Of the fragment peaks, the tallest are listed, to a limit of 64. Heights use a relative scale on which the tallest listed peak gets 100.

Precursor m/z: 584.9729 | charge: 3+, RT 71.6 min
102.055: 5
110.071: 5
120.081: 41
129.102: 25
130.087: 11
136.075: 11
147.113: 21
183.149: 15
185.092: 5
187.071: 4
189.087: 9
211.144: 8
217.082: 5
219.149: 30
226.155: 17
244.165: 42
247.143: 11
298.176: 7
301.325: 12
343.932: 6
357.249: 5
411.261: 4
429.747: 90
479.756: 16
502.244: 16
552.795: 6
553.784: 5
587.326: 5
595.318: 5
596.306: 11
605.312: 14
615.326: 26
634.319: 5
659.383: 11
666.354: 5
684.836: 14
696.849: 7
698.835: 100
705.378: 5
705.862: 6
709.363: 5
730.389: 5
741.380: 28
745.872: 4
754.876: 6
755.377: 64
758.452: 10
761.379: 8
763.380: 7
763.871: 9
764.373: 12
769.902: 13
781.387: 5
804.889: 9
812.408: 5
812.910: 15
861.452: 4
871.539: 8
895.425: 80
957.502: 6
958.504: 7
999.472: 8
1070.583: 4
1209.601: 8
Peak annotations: 147.113 = y(1)+ +K; 244.165 = y(2)+ +P; 357.249 = y(3)+ +L; 429.747 = y(7)++; 595.318 = b(5)+; 709.363 = b(6)+ +N; 895.425 = b(8)+ +AD; 634.319 = b(11)++ +LRC; 698.835 = b(12)++ +E; 755.377 = b(13)++ +L; 129.102 = y(1)-H2O+; 130.087 = y(1)-NH3+; 226.155 = y(2)-H2O+; 763.380 = b(7)-NH3+; 183.149 = internal-LP-CO; 187.071 = internal-AD; 211.144 = internal-LP; 502.244 = internal-LRCE; 102.055 = Imm-E
Top candidate: [Gln->pyro-Glu]-QLVRDNADLRCELPK (0.99)
Modified residues: cyclisation to pyroglutamate on the N-terminus; Elemental formula: C74H125N23O24S; Calculated mass: 1751.8989 Da; Bonds covered: 7 of 14; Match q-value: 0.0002; Stretches of unproven order: Q1-D5, A7-D8, L9-C11
Another precursor seems to contribute: SPILVATAVAAR, 2+, precursor 584.86. Ions: 185.092 = b(2)+; 298.176 = b(3)+; 411.261 = b(4)+; 659.383 = y(7)+; 758.452 = y(8)+; 871.539 = y(9)+

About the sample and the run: The sample originates from Mus musculus. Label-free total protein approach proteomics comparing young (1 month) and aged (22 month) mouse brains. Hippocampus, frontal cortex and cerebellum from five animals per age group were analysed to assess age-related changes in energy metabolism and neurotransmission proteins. Sample conditions: strain: C57BL/10J; extract: SDS lysate, MED FASP LysC and trypsin digest. Digestion was done with trypsin. The instrument was Q Exactive HF, and the fragmentation method was HCD.